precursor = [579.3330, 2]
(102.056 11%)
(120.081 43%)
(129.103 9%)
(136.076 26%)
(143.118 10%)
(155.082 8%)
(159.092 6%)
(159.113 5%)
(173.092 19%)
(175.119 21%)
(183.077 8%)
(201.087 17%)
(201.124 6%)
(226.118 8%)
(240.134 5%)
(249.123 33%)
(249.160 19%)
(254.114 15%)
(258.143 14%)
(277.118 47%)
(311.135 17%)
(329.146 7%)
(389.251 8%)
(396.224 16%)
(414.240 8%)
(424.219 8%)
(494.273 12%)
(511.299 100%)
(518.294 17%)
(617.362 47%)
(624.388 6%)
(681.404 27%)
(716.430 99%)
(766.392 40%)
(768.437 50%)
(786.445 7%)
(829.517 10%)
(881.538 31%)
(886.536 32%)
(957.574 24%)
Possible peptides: {"EAAGIVVELTR": "probable"}
Modifications: none
Formula: C50H88N14O17
Calculated mass: 1156.6452 Da
Precursor mass error: +5.4 ppm
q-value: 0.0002
Protein: RuvB-like helicase (Tb04.2L9.390, Q581V4)
Species: Trypanosoma brucei
Observed mass: 1156.651 Da
Stretches of unproven order: E1-A2, L9-T10
Ions assigned:
(102.056 11%) [a1]
(120.081 43%) [unknown]
(129.103 9%) [unknown]
(136.076 26%) [unknown]
(143.118 10%) [unknown]
(155.082 8%) [unknown]
(159.092 6%) [unknown]
(159.113 5%) [unknown]
(173.092 19%) [a2]
(175.119 21%) [y1]
(183.077 8%) [b2-18]
(201.087 17%) [b2]
(201.124 6%) [unknown]
(226.118 8%) [unknown]
(240.134 5%) [unknown]
(249.123 33%) [unknown]
(249.160 19%) [unknown]
(254.114 15%) [b3-18]
(258.143 14%) [unknown]
(277.118 47%) [unknown]
(311.135 17%) [b4-18]
(329.146 7%) [b4]
(389.251 8%) [y3]
(396.224 16%) [unknown]
(414.240 8%) [unknown]
(424.219 8%) [b5-18]
(494.273 12%) [unknown]
(511.299 100%) [unknown]
(518.294 17%) [y4]
(617.362 47%) [y5]
(624.388 6%) [unknown]
(681.404 27%) [unknown]
(716.430 99%) [y6]
(766.392 40%) [unknown]
(768.437 50%) [unknown]
(786.445 7%) [unknown]
(829.517 10%) [y7]
(881.538 31%) [unknown]
(886.536 32%) [y8]
(957.574 24%) [y9]

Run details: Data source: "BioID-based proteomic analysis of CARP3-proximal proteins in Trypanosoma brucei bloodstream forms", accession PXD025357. Origin (species): Trypanosoma brucei. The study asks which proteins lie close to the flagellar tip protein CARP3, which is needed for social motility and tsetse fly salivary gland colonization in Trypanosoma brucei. Conditions of this sample: material: cells; time: bloodstream form. Protease: trypsin. The experiment used Q Exactive as its mass spectrometer. Note that fragments of known charge are reported as if singly charged.